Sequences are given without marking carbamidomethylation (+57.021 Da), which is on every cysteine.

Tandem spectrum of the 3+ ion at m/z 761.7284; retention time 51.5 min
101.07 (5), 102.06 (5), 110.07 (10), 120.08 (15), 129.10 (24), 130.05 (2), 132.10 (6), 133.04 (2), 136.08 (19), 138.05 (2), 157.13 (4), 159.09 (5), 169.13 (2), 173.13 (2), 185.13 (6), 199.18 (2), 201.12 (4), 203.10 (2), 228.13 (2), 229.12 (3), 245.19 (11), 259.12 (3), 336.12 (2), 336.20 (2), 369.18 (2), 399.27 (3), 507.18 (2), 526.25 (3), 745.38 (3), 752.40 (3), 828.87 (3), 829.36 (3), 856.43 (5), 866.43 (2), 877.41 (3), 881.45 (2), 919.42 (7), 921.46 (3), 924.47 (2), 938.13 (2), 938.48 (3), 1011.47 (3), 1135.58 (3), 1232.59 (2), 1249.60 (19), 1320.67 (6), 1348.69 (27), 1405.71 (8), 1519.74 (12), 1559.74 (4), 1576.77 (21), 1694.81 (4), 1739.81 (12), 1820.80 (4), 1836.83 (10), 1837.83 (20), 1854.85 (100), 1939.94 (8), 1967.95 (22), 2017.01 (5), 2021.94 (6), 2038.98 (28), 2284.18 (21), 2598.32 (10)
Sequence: VVHQRWNSQNVGNGYDIALI, probability 0.99
Modified residues: none; Formula: C101H155N31O30; Theoretical neutral mass: 2282.1556 Da; Precursor mass error: +3.4 ppm; Backbone bonds with an ion: 11 of 19; Source protein: Chymotrypsin-like elastase family member 2A (Cela2a, P05208); Protein positions: 108-127; Species: Mus musculus; Observed mass: 2282.163 Da
Fragment assignments: [(1854.85, "b16"), (2038.98, "b18"), (1348.69, "b11"), (1967.95, "b17"), (1576.77, "b14"), (1837.83, "b16-17"), (136.08, "immonium Y"), (1519.74, "b13"), (1739.81, "b15"), (245.19, "y2"), (1836.83, "b16-18"), (110.07, "immonium H"), (1405.71, "b12"), (1939.94, "a17"), (919.42, "b16-17(2+)"), (2021.94, "b18-17"), (185.13, "internal IA"), (132.10, "y1"), (159.09, "immonium W"), (157.13, "internal IA-28"), (201.12, "internal DI-28"), (1559.74, "b14-17"), (1135.58, "b9"), (229.12, "internal DI"), (1011.47, "b18-17(2+)"), (336.20, "b3"), (1232.59, "b10-17"), (336.12, "internal GYD")]

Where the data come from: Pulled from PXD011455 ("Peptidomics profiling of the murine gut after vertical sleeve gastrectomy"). Taxonomy: Mus musculus. Sample details: extract: 80% acetonitrile supernatant, HLB solid phase extraction, reduced and alkylated peptides. No protease was used to prepare these peptides. Run on Q Exactive.